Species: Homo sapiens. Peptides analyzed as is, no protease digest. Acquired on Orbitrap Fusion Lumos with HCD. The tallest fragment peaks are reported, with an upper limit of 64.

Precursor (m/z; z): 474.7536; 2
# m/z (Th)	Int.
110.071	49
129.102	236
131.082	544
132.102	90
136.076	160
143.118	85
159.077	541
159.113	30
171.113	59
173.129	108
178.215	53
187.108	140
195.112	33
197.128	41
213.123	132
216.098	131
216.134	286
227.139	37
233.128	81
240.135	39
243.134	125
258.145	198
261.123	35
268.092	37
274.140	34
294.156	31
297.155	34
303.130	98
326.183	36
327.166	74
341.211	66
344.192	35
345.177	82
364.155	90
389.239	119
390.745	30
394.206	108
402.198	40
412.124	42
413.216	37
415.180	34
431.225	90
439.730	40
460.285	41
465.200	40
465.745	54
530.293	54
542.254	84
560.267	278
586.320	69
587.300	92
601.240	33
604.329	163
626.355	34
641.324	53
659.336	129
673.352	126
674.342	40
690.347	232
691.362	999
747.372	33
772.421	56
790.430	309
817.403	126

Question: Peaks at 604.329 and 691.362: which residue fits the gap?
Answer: Here the gap is 87.033, a match for serine (S) with its residue mass of 87.032.

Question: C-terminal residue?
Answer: L/I = leucine or isoleucine.

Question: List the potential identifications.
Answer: SAVSQSKEL
Confidence in the match: 98%

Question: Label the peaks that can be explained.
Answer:
ion	m/z
y1	132.102
y3	389.239
y5	604.329
y6	691.362
y7	790.430
b2	159.077
b3	258.145
b4	345.177
b6	560.267
b8	817.403
y2-H2O	243.134
y5-H2O	586.320
y5-NH3	587.300
y5-NH3(2+)	294.156
y6-H2O	673.352
y7-H2O	772.421
b3-H2O	240.135
b4-H2O	327.166
b6-H2O	542.254
a2	131.082
parent-H2O(2+)	465.745
int AV-CO	143.118
int VS-CO	159.113
int AV	171.113
int VS	187.108
int SQ	216.098
int SK	216.134
int SQS	303.130
int QSK-H2O	326.183
int QSK	344.192
int VSQS	402.198
int SQSK	431.225

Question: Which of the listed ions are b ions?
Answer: b2, b3, b4, b6 and b8.

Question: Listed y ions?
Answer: y1, y3, y5, y6 and y7.

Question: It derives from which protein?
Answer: Ski-like protein (SKIL, P12757), residues 417 to 425.